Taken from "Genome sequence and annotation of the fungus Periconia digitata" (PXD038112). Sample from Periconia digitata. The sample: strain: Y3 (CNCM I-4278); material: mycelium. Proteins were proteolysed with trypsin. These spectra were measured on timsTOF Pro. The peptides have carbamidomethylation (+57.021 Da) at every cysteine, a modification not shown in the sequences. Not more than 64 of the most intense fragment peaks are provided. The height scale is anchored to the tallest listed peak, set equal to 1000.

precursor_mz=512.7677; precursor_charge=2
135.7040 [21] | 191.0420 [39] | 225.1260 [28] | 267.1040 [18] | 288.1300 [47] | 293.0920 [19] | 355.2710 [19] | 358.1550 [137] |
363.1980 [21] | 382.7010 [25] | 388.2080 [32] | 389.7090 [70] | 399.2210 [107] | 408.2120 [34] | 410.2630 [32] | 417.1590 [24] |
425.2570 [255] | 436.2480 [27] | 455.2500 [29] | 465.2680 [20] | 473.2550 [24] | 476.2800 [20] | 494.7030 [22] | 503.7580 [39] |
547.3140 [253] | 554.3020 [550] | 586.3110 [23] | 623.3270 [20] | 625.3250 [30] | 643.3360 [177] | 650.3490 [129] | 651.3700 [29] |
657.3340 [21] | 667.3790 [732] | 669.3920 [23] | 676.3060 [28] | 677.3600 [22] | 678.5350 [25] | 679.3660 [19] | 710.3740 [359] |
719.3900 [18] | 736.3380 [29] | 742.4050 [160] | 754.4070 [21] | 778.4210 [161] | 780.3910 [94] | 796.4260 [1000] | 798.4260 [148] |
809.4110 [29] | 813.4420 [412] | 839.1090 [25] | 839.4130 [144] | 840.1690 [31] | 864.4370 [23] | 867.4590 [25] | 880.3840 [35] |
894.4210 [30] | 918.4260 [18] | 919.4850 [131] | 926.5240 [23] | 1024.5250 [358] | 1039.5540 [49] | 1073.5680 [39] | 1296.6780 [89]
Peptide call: DLEIEHLR (95%)
Elemental formula: C44H73N13O15 | Theoretical neutral mass: 1023.5349 Da | Bond coverage: 5 of 7 | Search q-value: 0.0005 | Protein: CAP-Gly domain-containing protein (PDIGIT_LOCUS1125, A0A9W4XPQ8) | Organism: Periconia digitata | Measured neutral mass: 1023.521 Da | Stretches of unproven order: H6-R8
Ion assignments: 425.2570 is y3+, 554.3020 is y4+, 667.3790 is y5+, 796.4260 is y6+, 455.2500 is y7++, 358.1550 is b3+, 650.3490 is y5-NH3+, 778.4210 is y6-H2O+, 389.7090 is y6-H2O++, 503.7580 is precursor-H2O++, 1024.5250 is precursor+, 267.1040 is internal-EH
Another precursor seems to contribute: VLAVGPGGLDK (2+), giving 586.3110 is y6+, 643.3360 is y7+, 651.3700 is b8+, 742.4050 is y8+, 813.4420 is y9+, 926.5240 is y10+